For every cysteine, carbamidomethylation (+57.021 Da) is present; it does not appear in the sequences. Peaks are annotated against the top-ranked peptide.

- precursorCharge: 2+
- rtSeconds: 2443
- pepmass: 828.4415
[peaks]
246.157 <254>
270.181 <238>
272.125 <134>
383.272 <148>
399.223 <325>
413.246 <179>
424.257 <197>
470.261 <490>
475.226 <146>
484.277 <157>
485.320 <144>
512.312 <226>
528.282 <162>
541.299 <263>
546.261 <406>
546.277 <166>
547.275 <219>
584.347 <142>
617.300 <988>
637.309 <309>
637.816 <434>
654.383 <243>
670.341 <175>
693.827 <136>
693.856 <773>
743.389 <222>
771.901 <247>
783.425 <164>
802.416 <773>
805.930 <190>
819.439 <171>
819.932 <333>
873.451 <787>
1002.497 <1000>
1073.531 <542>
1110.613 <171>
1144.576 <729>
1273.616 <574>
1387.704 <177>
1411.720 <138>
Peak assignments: 246.157 (y2), 802.416 (y7), 873.451 (y8), 1002.497 (y9), 1073.531 (y10), 1144.576 (y11), 1273.616 (y12), 637.309 (y12^2+), 693.856 (y13^2+), 743.389 (y14^2+), 771.901 (y15^2+), 270.181 (b3), 383.272 (b4), 512.312 (b5), 654.383 (b7), 783.425 (b8), 819.439 (precursor-18^2+), 819.932 (precursor-17^2+), 272.125 (internal EAA), 413.246 (internal VLEA), 637.816 (y12^2+ M+1)
Proposed sequence: IGVLEAAEAQVEAEAR
Match confidence: 99%
Elemental formula: C70H118N20O26
Calculated mass: 1654.8526 Da
Error: +9.6 ppm
Explained intensity: 64%
Order not shown by the fragments: Q10-E14, A15-R16

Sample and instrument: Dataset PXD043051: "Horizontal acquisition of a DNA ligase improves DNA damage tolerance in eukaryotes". Biological source: Adineta vaga. For digestion, trypsin was used. The instrument used was timsTOF Pro.